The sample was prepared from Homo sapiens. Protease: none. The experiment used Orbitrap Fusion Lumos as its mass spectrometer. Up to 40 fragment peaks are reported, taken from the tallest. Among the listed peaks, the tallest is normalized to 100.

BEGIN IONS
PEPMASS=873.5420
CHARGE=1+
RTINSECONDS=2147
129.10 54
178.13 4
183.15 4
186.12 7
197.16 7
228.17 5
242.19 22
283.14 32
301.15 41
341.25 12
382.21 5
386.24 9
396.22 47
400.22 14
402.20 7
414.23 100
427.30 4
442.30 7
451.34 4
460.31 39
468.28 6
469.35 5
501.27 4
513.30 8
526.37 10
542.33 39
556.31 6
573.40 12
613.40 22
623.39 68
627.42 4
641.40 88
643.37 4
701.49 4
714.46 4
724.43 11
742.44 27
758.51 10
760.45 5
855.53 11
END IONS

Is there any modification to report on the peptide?
No modification to report.

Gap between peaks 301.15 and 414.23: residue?
Gap: 113.08 | Match: leucine or isoleucine (L/I) | Residue mass: 113.08

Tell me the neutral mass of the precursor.
The calculation (m/z − 1.00728) × 1 returns 872.535 Da.

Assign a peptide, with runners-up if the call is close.
DGKLKVTL
Probability: 0.99

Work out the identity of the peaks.
186.12	internal GK
228.17	internal KV
242.19	internal KL
301.15	b3
341.25	internal LKV
386.24	a4
396.22	b4-18
414.23	b4
427.30	internal GKLK
442.30	y4-18
460.31	y4
469.35	internal KLKV
542.33	b5
573.40	y5
613.40	a6
623.39	b6-18
641.40	b6
701.49	y6
724.43	b7-18
742.44	b7
758.51	y7
855.53	parent-18